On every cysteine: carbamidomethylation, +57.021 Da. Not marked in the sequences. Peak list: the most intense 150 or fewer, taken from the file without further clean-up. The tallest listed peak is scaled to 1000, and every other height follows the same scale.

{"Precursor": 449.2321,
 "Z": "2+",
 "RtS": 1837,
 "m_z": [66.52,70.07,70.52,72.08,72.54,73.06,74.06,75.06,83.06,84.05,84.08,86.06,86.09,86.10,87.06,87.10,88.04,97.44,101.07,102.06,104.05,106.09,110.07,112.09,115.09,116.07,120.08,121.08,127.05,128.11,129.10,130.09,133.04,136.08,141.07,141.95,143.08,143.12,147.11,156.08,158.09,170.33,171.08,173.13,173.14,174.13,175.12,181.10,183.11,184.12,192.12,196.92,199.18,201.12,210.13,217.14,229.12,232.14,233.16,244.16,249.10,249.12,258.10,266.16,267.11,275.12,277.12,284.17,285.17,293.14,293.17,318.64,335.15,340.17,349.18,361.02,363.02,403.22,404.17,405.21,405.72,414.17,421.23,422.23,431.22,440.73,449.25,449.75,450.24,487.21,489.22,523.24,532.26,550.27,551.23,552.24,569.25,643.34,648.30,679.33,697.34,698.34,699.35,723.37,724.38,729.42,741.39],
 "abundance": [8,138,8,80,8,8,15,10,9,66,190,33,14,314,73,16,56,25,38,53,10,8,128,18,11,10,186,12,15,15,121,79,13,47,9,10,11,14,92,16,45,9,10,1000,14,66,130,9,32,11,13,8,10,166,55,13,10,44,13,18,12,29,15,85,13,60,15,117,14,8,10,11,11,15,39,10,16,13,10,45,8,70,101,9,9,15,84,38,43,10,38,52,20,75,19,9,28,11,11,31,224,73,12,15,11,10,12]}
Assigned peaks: imm(E-H2O) (84.05) | imm(K-NH3) (84.08) | imm(L/I) (86.10) | imm(L/I) isotope (87.10) | imm(E) (102.06) | imm(H) (110.07) | imm(F) (120.08) | imm(F) isotope (121.08) | y1-H2O (129.10) | y1-NH3 (130.09) | y1 (147.11) | a2 (173.13) | a2 isotope (174.13) | b2-H2O (183.11) | b2-H2O isotope (184.12) | b2 (201.12) | EH-H2O internal (249.10) | FE-CO internal (249.12) | y2-H2O (266.16) | EH internal (267.11) | HH internal (275.12) | FE internal (277.12) | y2 (284.17) | y2 isotope (285.17) | y5-H2O^2 (340.17) | y5^2 (349.18) | y3-H2O (403.22) | EHH internal (404.17) | y6^2 (405.72) | FEH internal (414.17) | y3 (421.23) | y3 isotope (422.23) | y4-H2O (532.26) | y4 (550.27) | FEHH internal (551.23) | y5-H2O (679.33) | y5 (697.34) | y5 isotope (698.34) | y5 2nd isotope (699.35)
Hits: {"SLFEHHK": "99%"}
Modifications: none
Calculated mass: 896.4505 Da
Mass error: -0.9 ppm
Matched intensity: 68%
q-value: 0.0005

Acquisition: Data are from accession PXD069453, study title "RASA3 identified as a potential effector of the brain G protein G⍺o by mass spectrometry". Material from Mus musculus was analysed. Recorded for this sample: material: whole brain lysate immunoprecipitate; treatment: anti-Gαo IP, GTPγS; dose: 100 µM nucleotide; extract: gel plug in-gel tryptic digest. Proteolytic enzyme: trypsin. How were the spectra acquired? On Q Exactive Plus, using HCD.